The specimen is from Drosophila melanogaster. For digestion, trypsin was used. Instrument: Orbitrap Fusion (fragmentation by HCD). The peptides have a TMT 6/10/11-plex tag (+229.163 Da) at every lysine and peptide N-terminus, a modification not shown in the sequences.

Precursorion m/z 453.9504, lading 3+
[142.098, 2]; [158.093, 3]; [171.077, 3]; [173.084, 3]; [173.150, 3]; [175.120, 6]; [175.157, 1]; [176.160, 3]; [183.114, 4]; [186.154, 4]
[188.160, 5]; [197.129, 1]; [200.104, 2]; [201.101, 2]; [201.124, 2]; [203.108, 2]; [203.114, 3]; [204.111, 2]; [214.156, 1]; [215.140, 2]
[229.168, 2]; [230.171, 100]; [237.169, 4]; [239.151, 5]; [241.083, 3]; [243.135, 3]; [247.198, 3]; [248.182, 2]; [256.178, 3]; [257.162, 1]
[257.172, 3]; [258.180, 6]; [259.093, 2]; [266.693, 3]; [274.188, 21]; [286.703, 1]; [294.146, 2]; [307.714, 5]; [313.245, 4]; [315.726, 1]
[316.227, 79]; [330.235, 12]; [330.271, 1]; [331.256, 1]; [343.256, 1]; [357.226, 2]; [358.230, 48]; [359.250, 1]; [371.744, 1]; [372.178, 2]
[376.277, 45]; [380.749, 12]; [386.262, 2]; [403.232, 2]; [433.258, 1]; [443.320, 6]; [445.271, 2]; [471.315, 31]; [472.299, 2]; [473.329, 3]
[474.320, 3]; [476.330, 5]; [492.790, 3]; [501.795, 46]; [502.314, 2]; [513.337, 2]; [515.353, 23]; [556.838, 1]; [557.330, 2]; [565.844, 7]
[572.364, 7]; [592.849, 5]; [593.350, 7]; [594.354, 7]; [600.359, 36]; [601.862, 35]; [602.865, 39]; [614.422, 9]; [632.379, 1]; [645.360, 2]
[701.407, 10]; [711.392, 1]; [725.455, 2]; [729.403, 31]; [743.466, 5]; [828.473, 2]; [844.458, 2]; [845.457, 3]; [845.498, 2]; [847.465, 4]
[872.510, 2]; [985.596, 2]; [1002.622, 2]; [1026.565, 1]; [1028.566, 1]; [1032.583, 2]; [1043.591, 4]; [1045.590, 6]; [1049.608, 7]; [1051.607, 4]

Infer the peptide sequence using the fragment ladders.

The uncharged mass of the precursor at m/z 453.9504 (3+) is 1358.829 Da.

With a proton (1.007) as the starting point, the b ladder from the N-terminus reads:
b1 358.230: +357.223 = Q with the terminal +229.16
b2 471.315: +113.085 = L/I
b3 600.359: +129.044 = E
b4 729.403: +129.044 = E
b5 828.473: +99.070 = V
Step from the final b ion to the whole peptide (MH+ - H2O): 513.35 = a mass that would fit K(+229.16) + R

Reading, N- to C-terminus: QLEEV[513.35] (unresolved stretches are given as masses). Leu and Ile weigh the same, so both are written L.

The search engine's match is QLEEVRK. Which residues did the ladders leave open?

The gap of 513.35 is RK[+229.1629], calculated 513.359.
Total: 1358.829 Da calculated, 1358.829 Da from the precursor.

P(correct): 99%
Fragment assignments:
  215.140 int. LE-CO
  230.171 tag ion
  241.083 int. EE-H2O
  243.135 int. LE
  256.178 int. VR
  258.180 y(2)-NH3++
  259.093 int. EE
  266.693 y(2)++
  307.714 y(3)-NH3++
  316.227 y(3)++
  330.235 a(1)
  358.230 b(1)
  359.250 y(1)-NH3
  371.744 y(4)-H2O++
  372.178 int. LEE
  376.277 y(1)
  380.749 y(4)++
  443.320 a(2)
  445.271 y(5)++
  471.315 b(2)
  492.790 b(6)++
  515.353 y(2)-NH3
  572.364 a(3)
  600.359 b(3)
  614.422 y(3)-NH3
  701.407 a(4)
  711.392 b(4)-H2O
  729.403 b(4)
  743.466 y(4)-NH3
  828.473 b(5)
  872.510 y(5)-NH3
  985.596 y(6)-NH3
  1002.622 y(6)